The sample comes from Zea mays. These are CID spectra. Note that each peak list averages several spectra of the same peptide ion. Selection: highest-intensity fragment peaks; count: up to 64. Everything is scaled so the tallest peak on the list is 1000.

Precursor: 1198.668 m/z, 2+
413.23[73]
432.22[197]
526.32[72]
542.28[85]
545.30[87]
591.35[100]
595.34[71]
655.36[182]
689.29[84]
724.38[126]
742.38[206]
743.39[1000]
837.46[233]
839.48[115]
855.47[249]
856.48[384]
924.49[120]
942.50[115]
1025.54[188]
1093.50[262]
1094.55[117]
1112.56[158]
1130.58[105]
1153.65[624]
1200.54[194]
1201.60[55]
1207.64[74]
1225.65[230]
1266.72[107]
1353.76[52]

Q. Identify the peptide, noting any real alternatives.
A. {"LIDALESISTSIPSLLPTIQER": 0.99}

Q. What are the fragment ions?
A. b4 413.23, y3 432.22, b5 526.32, y4 545.30, b6 655.36, b7-H2O 724.38, b7 742.38, y6 743.39, b8-H2O 837.46, b8 855.47, y7 856.48, b9-H2O 924.49, b9 942.50, b10-H2O 1025.54, b11-H2O 1112.56, b11 1130.58, y10 1153.65, b12-H2O 1225.65, y11 1266.72, y12 1353.76

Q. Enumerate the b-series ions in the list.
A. b4, b5, b6, b7, b8, b9 and b11.

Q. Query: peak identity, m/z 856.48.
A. m/z 856.48 is identified as y7, representing the last 7 residues (LPTIQER), charge 1+.

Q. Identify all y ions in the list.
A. y3, y4, y6, y7, y10, y11 and y12.